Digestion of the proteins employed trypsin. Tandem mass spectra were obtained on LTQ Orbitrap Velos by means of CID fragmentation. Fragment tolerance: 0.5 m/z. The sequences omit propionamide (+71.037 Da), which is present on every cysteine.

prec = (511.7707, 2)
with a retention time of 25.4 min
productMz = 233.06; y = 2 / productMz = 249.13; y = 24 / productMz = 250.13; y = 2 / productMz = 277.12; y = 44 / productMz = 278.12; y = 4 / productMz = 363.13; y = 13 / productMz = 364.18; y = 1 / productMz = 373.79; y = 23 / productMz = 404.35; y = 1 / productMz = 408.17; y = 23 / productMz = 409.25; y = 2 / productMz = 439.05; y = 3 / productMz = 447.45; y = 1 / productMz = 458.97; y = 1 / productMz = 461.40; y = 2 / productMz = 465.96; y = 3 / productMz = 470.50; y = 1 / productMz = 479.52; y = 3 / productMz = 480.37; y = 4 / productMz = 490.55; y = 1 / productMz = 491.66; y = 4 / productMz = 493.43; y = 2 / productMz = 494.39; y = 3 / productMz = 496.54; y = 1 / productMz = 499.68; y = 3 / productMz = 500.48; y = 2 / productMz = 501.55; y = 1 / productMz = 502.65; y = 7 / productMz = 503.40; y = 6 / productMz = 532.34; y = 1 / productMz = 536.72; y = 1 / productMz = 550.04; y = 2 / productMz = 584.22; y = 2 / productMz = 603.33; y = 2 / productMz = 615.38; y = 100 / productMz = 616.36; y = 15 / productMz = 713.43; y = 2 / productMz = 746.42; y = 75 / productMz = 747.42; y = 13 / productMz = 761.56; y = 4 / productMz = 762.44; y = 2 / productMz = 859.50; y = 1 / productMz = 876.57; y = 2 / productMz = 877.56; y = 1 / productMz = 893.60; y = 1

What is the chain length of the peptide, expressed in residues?
Its length is 9 residues.

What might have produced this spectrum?
  YLMPATAQK	0.99

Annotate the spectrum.
615.38 y(6), 746.42 y(7), 373.79 y(7)^2+, 277.12 b(2), 408.17 b(3), 249.13 a(2), 409.25 b(3) M+1, 616.36 y(6) M+1, 747.42 y(7) M+1

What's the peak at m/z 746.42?
m/z 746.42 = y(7); the last 7 residues (MPATAQK), charge 1+.

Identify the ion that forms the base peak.
Ion: y(6). m/z: 615.38. Corresponds to the last 6 residues (PATAQK), charge 1+.

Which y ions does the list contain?
y6 and y7.

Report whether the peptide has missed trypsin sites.
None present.